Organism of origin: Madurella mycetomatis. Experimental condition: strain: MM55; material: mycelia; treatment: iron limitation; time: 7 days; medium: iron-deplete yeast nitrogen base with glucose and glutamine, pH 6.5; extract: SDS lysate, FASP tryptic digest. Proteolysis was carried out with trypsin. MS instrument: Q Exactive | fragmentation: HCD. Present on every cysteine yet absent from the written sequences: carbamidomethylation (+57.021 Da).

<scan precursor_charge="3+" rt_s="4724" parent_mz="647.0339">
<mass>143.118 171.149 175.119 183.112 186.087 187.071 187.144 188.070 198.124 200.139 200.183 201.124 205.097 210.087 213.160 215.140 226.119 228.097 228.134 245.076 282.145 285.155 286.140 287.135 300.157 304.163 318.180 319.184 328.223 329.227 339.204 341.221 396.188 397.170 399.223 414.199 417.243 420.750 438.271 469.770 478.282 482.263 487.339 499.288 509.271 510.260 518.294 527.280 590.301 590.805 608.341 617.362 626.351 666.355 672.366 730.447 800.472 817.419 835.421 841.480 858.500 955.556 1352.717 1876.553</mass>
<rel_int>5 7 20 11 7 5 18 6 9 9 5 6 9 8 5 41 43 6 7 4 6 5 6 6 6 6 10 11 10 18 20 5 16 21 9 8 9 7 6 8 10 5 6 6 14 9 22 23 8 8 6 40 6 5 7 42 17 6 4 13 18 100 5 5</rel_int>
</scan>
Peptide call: QVADLVGTSLPQLVTLER
Match confidence: 0.99
Mods: none | Formula: C85H147N23O28 | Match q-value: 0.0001 | Organism: Madurella mycetomatis | Measured neutral mass: 1938.080 Da | Stretches of unproven order: Q1-V2, A3-D4, G7-L10
Peak labels: 175.119: y(1), 183.112: int SL-H2O, 187.071: int AD, 187.144: int TL-CO, 198.124: int PQ-CO, 200.139: a(2), 201.124: int SL, 213.160: int LV, 215.140: int TL, 226.119: int PQ, 228.134: b(2), 282.145: b(3)-NH3, 286.140: int VAD, 287.135: y(2)-NH3, 300.157: int ADL, 304.163: y(2), 339.204: int LPQ, 341.221: int QLV, 396.188: b(4)-H2O, 397.170: b(4)-NH3, 399.223: int VADL, 414.199: b(4), 417.243: y(3), 420.750: y(7)-H2O(2+), 438.271: int PQLV, 469.770: y(8)-NH3(2+), 478.282: y(8)(2+), 499.288: a(5), 509.271: b(5)-H2O, 510.260: b(5)-NH3, 518.294: y(4), 527.280: b(5), 608.341: b(6)-H2O, 617.362: y(5), 626.351: b(6), 730.447: y(6), 841.480: y(7)-NH3, 858.500: y(7), 955.556: y(8)